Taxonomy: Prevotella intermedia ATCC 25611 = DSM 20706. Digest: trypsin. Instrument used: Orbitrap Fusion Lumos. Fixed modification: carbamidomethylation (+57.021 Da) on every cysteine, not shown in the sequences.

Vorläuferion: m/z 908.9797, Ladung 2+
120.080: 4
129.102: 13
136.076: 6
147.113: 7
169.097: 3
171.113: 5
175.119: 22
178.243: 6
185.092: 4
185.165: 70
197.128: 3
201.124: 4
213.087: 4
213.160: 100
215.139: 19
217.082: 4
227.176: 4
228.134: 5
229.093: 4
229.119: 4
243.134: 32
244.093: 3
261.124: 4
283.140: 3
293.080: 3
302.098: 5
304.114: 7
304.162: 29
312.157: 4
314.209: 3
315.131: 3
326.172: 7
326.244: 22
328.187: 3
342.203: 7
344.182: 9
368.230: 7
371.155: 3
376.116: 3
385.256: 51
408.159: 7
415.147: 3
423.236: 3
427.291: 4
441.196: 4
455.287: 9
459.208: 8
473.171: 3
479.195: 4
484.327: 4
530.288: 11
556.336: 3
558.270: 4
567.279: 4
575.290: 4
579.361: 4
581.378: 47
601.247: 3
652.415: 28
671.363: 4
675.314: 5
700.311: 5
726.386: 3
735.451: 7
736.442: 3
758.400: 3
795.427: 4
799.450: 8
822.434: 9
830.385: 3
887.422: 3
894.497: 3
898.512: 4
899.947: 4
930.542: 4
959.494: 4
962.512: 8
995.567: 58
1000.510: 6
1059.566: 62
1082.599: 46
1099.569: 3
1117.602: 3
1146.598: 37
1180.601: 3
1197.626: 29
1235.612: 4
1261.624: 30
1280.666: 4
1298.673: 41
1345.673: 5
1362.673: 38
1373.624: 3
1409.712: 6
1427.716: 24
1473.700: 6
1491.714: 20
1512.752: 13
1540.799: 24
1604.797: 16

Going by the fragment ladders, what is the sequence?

The 2+ precursor ion, m/z 908.9797, has neutral mass 1815.945 Da.

Beginning at water plus a proton (19.018), read the y ions from the C-terminus:
y1 175.119: +156.101 = R
y3 385.256: +210.137 = maybe L/I + P; order not shown
y4 484.327: +99.071 = V
y5 581.378: +97.051 = P
y6 652.415: +71.037 = A
y7 799.450: +147.035 = M(+15.99)
y8 962.512: +163.062 = Y
y9 1059.566: +97.054 = P
y10 1146.598: +87.032 = S
y11 1261.624: +115.026 = D
y12 1362.673: +101.049 = T
y13 1491.714: +129.041 = E
y14 1604.797: +113.083 = L/I
Delta (MH+ - last y): 212.16 = maybe L/I + V; order not shown

b series read N-terminus first; origin at a proton (1.007):
b2 213.160: +212.153 = maybe L/I + V; order not shown
b3 326.244: +113.084 = L/I
b4 455.287: +129.043 = E
b5 556.336: +101.049 = T
b6 671.363: +115.027 = D
b7 758.400: +87.037 = S

Result: [gap 212.153]LETDSPYM(ox)APV[gap 210.137]R, incomplete where a mass is shown. Read L as L or I.

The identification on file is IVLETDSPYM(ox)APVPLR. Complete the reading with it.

IV accounts for the 212.153 gap (calc. 212.152).
PL accounts for the 210.137 gap (calc. 210.137).
Peptide mass: 1815.944 Da (calculated).

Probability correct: 99%
Fragment annotation: 136.076 [immonium Y] | 169.097 [int. AP] | 175.119 [y1] | 185.092 [int. SP] | 185.165 [a2] | 197.128 [int. PV] | 213.160 [b2] | 215.139 [int. LE-CO] | 217.082 [int. TD] | 243.134 [int. LE] | 261.124 [int. PY] | 304.114 [int. TDS] | 326.172 [int. LET-H2O] | 326.244 [b3] | 342.203 [int. VLE] | 344.182 [int. LET] | 368.230 [y3-NH3] | 385.256 [y3] | 408.159 [int. PYM(ox)] | 427.291 [a4] | 455.287 [b4] | 459.208 [int. LETD] | 479.195 [int. PYM(ox)A] | 484.327 [y4] | 530.288 [y9 2+] | 556.336 [b5] | 581.378 [y5] | 652.415 [y6] | 671.363 [b6] | 675.314 [int. PYM(ox)APV] | 735.451 [y7-CH4SO] | 758.400 [b7] | 799.450 [y7] | 898.512 [y8-CH4SO] | 962.512 [y8] | 995.567 [y9-CH4SO] | 1059.566 [y9] | 1082.599 [y10-CH4SO] | 1146.598 [y10] | 1197.626 [y11-CH4SO] | 1261.624 [y11] | 1298.673 [y12-CH4SO] | 1362.673 [y12] | 1427.716 [y13-CH4SO] | 1473.700 [y13-H2O] | 1491.714 [y13] | 1540.799 [y14-CH4SO] | 1604.797 [y14]